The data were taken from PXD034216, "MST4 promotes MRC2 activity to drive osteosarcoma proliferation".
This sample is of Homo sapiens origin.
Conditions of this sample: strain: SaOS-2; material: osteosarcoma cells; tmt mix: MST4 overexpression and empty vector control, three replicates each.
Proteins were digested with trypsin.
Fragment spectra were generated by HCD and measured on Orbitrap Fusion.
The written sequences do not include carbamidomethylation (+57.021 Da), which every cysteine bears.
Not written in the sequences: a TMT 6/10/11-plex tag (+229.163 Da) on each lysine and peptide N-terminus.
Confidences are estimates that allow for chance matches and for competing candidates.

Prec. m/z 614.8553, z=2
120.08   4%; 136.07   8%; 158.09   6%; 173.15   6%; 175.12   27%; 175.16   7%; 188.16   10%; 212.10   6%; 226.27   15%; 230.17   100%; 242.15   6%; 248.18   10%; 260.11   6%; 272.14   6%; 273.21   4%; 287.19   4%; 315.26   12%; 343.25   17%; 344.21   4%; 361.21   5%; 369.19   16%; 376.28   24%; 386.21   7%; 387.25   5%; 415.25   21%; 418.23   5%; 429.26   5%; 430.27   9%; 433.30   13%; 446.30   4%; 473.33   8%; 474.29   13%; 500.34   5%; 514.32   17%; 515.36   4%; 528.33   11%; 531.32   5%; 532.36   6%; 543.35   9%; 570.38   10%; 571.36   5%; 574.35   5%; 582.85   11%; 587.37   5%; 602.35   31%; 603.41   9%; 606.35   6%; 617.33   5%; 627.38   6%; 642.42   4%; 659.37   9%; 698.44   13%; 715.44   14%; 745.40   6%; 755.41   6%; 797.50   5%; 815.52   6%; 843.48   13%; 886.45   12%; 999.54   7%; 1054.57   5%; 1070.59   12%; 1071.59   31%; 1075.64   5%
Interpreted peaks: 158.09 [y1-NH3], 175.12 [y1], 230.17 [whole tag], 272.14 [y2-NH3], 315.26 [a1], 343.25 [b1], 369.19 [y3-NH3], 386.21 [y3], 446.30 [a2], 474.29 [b2], 574.35 [a3], 602.35 [b3], 606.35 [precursor-NH3 2+], 715.44 [b4], 755.41 [y6], 843.48 [b5], 886.45 [y7], 1054.57 [b7]
Assignment: LMQIQPNR, probability 0.95
Mass error: -0.0 ppm
Bonds covered: 6 of 7
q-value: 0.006
Observed mass: 1227.696 Da
Residues the ladder does not order: P6-N7